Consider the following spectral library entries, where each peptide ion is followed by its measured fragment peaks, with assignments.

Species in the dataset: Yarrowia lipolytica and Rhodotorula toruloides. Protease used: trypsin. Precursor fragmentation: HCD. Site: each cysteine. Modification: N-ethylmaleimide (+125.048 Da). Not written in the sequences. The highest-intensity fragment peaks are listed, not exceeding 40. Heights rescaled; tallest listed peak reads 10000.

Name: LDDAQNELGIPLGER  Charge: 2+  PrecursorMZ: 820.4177
(122.313,596)
(148.202,1182)
(148.222,7021)
(152.927,701)
(175.117,1116) "y1"
(176.376,843)
(178.325,1119)
(344.149,1298) "b3"
(435.198,1985)
(571.320,10000) "y5"
(741.426,4551) "y7"
(854.510,3340) "y8"
(983.542,2181) "y9"
(1016.476,1192)
(1097.593,4341) "y10"
(1225.646,1188) "y11"
Posterior probability: 0.99

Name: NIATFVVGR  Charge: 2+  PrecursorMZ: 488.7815
(120.080,248) "immonium F"
(141.101,354)
(147.112,133)
(155.117,503)
(173.091,128) "internal AT"
(175.118,161) "y1"
(178.318,163)
(183.112,476)
(200.138,7026) "a2"
(228.133,2161) "b2"
(232.140,220) "y2"
(282.144,144) "b3-NH3"
(299.170,722) "b3"
(331.208,392) "y3"
(333.191,280)
(366.213,339) "y7-H2O^2"
(382.207,132) "b4-H2O"
(400.218,143) "b4"
(409.170,163)
(422.756,164) "y8-H2O^2"
(427.746,135)
(430.276,609) "y4"
(432.261,197)
(436.752,292)
(439.722,129)
(479.776,201) "parent-H2O^2"
(510.314,122)
(510.817,162)
(567.826,161)
(577.345,1403) "y5"
(611.344,228)
(618.359,447)
(660.356,169)
(668.858,276)
(678.393,3037) "y6"
(718.396,134)
(731.421,980) "y7-H2O"
(732.436,124)
(749.429,10000) "y7"
(872.497,793)
Posterior probability: 0.99

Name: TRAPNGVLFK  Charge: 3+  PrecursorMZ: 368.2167
(120.080,1223) "immonium F"
(129.102,1542) "y1-H2O"
(130.086,1082) "y1-NH3"
(147.112,2308) "y1"
(212.104,380) "internal PN"
(233.164,1090) "internal LF-CO"
(240.619,470)
(241.129,977) "b2-NH3"
(258.156,1011) "b2"
(261.159,350) "internal LF"
(269.124,330) "internal PNG"
(270.181,314) "internal GVL"
(276.137,446)
(276.170,374) "y2-H2O"
(276.648,423)
(288.029,10000)
(290.033,4355)
(290.645,429) "b6-NH3^2"
(294.181,2874) "y2"
(301.198,620) "a3"
(306.040,277)
(321.684,374)
(323.171,558)
(326.182,2942)
(329.193,2830) "b3"
(394.210,359)
(407.265,2996) "y3"
(443.272,1097)
(496.262,453)
(506.334,311) "y4"
(523.273,304)
(540.288,381) "b5"
(551.269,829)
(563.355,837) "y5"
(569.316,604) "a6"
(579.299,546) "b6-H2O"
(580.285,461) "b6-NH3"
(597.310,2078) "b6"
(651.357,613)
(679.353,528) "b7-NH3"
Posterior probability: 0.99

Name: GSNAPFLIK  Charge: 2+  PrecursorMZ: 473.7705
(117.066,1262) "a2"
(127.050,329) "b2-H2O"
(129.102,443) "y1-H2O"
(130.086,812) "y1-NH3"
(145.060,1329) "b2"
(147.113,2435) "y1"
(158.092,956) "internal NA-CO"
(178.326,275)
(186.087,655) "internal NA"
(202.082,358) "internal SN"
(228.134,429)
(238.119,640)
(241.094,584) "b3-H2O"
(245.129,655) "internal PF"
(259.104,1321) "b3"
(260.197,1193) "y2"
(285.120,304)
(302.147,904) "a4"
(309.205,842) "y5^2"
(312.131,352) "b4-H2O"
(330.142,1210) "b4"
(358.214,1628) "internal PFL"
(373.282,811) "y3"
(384.720,459)
(429.250,316) "internal APFL"
(443.304,410)
(456.253,402)
(464.768,1707) "parent-H2O^2"
(471.298,837) "internal PFLI"
(520.352,851) "y4"
(526.269,337)
(542.335,269)
(543.293,264)
(596.353,571)
(617.405,10000) "y5"
(670.322,275) "b7-NH3"
(688.443,3586) "y6"
(709.440,359)
(785.458,1161) "y7-NH3"
(802.485,3835) "y7"
Posterior probability: 0.99

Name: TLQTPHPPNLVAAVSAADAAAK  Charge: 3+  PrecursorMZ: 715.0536
(129.101,921) "y1-H2O"
(178.323,1340)
(187.143,2385) "a2"
(215.138,798) "b2"
(541.292,890) "b5"
(546.290,911) "y6"
(550.296,1050) "b10^2"
(598.865,1440)
(599.833,766) "b11^2"
(617.328,1586) "y7"
(635.353,751) "b12^2"
(661.863,1261) "b13-H2O^2"
(670.868,723) "b13^2"
(701.835,1511)
(704.358,4543) "y8"
(709.049,10000) "parent-H2O^3"
(733.404,880) "y16^2"
(743.407,3293)
(757.876,1013)
(758.379,1259) "b7-NH3"
(799.949,2756)
(803.423,1733) "y9"
(814.912,1324)
(850.441,1683)
(864.471,2900)
(871.897,709)
(874.463,1442) "y10"
(900.990,986) "y19^2"
(906.967,931)
(921.020,1126)
(922.427,813)
(945.497,3293) "y11"
(957.493,692)
(964.529,1577)
(965.018,2756) "y20^2"
(967.470,699)
(968.470,1022)
(1099.584,1235) "b10"
(1198.655,833) "b11"
(1340.699,795)
Posterior probability: 0.99

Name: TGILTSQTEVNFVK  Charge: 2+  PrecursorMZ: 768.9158
(130.085,858) "y1-NH3"
(147.111,1382) "y1"
(178.315,2175)
(187.143,1420)
(212.102,1785)
(230.112,4014)
(244.166,1053) "a3"
(272.159,2479) "b3"
(294.180,2275)
(297.191,1357)
(325.185,2197)
(369.214,854)
(386.239,1022)
(396.223,1362)
(414.232,1406)
(490.300,4346)
(507.290,813) "y4"
(523.148,975)
(539.167,1024)
(540.171,4441)
(577.332,3271)
(676.400,1520)
(677.398,1636)
(759.906,979) "parent-H2O^2"
(804.454,1520)
(805.462,1616)
(836.443,1543) "y7"
(875.493,3020)
(876.497,4666)
(964.504,1071) "y8"
(1029.486,956)
(1051.536,3948) "y9"
(1121.563,2781)
(1122.565,7959)
(1123.547,919)
(1152.582,5010) "y10"
(1192.597,2113)
(1193.603,10000)
(1265.668,2351) "y11"
(1306.690,1498)
Posterior probability: 0.98